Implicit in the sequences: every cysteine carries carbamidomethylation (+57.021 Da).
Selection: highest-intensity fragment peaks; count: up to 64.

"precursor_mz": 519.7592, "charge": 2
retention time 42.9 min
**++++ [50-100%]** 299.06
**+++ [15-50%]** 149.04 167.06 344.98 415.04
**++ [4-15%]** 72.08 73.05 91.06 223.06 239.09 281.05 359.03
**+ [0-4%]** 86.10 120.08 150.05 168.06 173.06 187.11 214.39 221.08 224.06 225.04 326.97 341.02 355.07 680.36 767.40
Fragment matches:
680.36 → y6
767.40 → y7 +S
173.06 → b2 +GD
72.08 → imm. V
86.10 → imm. L/I
120.08 → imm. F
Match: GDVSSGLFEK
Match confidence: 0.90
Modified residues: none | Theoretical neutral mass: 1037.5029 Da | Precursor error: +0.9 ppm | Bond coverage: 3 of 9 | Source protein: Condensin complex subunit 2 (BRN1, P38170)

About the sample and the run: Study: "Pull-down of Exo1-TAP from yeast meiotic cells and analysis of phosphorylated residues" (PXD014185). The specimen is from Saccharomyces cerevisiae. Recorded for this sample: strain: VBD2070; material: meiotic cells; genotype: ndt80 deletion, Exo1-TAP, inducible CDC5; treatment: CDC5 induction; time: 8 h 15 min in meiosis (1 h 15 min after CDC5 induction); medium: sporulation medium; extract: Exo1-TAP pull-down, excised gel band. The enzyme used for digestion was trypsin. Instrument = Q Exactive HF-X; fragmentation = HCD.